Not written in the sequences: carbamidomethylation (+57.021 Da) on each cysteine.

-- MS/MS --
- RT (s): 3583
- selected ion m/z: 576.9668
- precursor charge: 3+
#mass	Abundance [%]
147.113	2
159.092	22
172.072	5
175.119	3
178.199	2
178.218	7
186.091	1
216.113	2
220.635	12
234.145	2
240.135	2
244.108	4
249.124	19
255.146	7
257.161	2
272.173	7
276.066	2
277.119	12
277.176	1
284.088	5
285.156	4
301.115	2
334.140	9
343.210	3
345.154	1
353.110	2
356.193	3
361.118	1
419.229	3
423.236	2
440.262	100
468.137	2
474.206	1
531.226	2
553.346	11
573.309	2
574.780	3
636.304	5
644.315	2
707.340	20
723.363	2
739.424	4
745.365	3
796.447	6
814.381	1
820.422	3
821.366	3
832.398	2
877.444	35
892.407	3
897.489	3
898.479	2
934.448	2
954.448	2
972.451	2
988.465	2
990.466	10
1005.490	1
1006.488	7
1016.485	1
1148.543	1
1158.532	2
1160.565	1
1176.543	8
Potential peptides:
#1 GNIAKCTSTGWIPAPR (0.99)
PTMs: only the fixed ones
Chemical formula: C75H121N23O22S
Calculated monoisotopic mass: 1727.8777 Da
Precursor error: +0.5 ppm
Cleavages seen: 13 of 15
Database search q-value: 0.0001
Measured neutral mass: 1727.879 Da
Order not fixed by the main ion series: G1-N2, K5-C6
Ion assignments: imm W at 159.09; b2 at 172.07; y1 at 175.12; internal-GW-CO at 216.11; y4++ at 220.64; internal-GW at 244.11; y2-NH3 at 255.15; a3 at 257.16; y2 at 272.17; y5++ at 277.18; b3 at 285.16; y3 at 343.21; internal-TGW at 345.15; b4 at 356.19; y4-NH3 at 423.24; y4 at 440.26; y5 at 553.35; b6 at 644.32; y6 at 739.42; b7 at 745.37; y7 at 796.45; b8-H2O at 814.38; b8 at 832.40; y8 at 897.49; b10-H2O at 972.45; b10 at 990.47; b11-H2O at 1158.53; b11 at 1176.54

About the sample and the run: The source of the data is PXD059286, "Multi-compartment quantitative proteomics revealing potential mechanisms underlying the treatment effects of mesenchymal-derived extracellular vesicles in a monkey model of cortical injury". The origin of the sample is Macaca mulatta. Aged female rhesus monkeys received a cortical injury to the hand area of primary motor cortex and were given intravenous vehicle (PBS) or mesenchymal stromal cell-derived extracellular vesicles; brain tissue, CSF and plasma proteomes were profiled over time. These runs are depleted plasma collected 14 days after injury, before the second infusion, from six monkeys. Sample details: material: depleted plasma; health: cortical injury of primary motor cortex; time: 14 days after injury (before second infusion). Digestion: trypsin. For these measurements the instrument was Orbitrap Fusion Lumos and fragmentation was done by HCD.